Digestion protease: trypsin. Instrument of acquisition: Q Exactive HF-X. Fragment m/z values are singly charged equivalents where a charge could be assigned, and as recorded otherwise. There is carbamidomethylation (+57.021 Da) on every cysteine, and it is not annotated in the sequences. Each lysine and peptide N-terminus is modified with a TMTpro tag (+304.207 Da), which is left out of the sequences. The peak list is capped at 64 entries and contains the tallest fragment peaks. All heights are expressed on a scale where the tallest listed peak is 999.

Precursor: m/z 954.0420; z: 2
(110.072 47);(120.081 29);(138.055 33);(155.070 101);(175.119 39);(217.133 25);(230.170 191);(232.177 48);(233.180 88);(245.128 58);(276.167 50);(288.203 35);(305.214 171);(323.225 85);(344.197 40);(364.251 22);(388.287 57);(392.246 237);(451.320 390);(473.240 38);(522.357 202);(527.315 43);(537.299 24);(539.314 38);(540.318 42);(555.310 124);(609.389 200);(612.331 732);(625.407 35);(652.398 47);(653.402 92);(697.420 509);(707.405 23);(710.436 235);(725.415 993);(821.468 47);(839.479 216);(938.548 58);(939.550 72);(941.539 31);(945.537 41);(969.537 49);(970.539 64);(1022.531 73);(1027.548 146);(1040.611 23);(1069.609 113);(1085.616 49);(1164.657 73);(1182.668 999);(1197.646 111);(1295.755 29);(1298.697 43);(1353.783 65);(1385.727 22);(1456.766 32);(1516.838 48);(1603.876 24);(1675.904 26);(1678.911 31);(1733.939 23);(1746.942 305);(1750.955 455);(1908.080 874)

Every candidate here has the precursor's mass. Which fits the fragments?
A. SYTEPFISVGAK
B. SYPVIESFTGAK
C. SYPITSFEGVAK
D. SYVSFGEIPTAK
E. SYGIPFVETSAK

Candidate E: SYGIPFVETSAK.

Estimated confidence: 99%
Matched peaks: y1 (451.320) | y2 (522.357) | y3 (609.389) | y4 (710.436) | y5 (839.479) | y6 (938.548) | y7 (1085.616) | y8 (1182.668) | y9 (1295.755) | b1 (392.246) | b2 (555.310) | b3 (612.331) | b4 (725.415) | b6 (969.537) | b8 (1197.646) | b9 (1298.697) | b10 (1385.727) | b11 (1456.766) | y5-H2O (821.468) | y8-H2O (1164.657) | b2-H2O (537.299) | b4-H2O (707.405) | a1 (364.251) | a2 (527.315) | a4 (697.420) | a6 (941.539) | p-NH3²⁺ (945.537) | int PF-CO (217.133) | int PF (245.128) | int PFV (344.197) | int PFVE (473.240) | immonium F (120.081) | tag ion (305.214)